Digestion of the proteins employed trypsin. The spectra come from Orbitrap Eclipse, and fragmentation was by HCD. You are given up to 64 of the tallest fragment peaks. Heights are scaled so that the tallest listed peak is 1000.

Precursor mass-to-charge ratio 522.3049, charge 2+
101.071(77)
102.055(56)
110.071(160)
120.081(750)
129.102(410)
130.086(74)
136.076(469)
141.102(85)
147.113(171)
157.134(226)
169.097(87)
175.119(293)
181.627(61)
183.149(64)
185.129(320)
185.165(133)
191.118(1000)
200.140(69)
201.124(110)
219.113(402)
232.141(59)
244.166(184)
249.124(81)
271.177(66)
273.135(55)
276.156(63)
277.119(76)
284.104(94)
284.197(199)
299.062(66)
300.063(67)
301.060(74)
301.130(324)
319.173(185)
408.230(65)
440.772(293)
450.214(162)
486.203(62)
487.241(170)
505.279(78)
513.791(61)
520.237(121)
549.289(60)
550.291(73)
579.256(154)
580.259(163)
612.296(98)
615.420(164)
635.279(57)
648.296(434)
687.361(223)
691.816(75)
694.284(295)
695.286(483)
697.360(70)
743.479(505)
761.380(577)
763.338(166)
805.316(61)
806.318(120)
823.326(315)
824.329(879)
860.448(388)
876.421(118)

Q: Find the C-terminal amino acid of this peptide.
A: It is arginine (R).

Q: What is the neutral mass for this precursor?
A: Evaluating 2 × (m/z − 1.00728) gives 1042.595 Da.

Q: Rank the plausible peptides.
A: YHQTLLLR [high, 99%]

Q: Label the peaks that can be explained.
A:
* 101.071 = immonium Q
* 110.071 = immonium H
* 136.076 = immonium Y
* 175.119 = y1+
* 271.177 = y2-NH3+
* 273.135 = a2+
* 301.130 = b2+
* 440.772 = y7++
* 513.791 = precursor-NH3++
* 615.420 = y5+
* 743.479 = y6+
Further peaks fit a co-eluting peptide: AFEDEMSGR/2 at m/z 521.22, with b2+ 219.113, y2+ 232.141, y3+ 319.173, y4+ 450.214, y5+ 579.256, y6+ 694.284, y7+ 823.326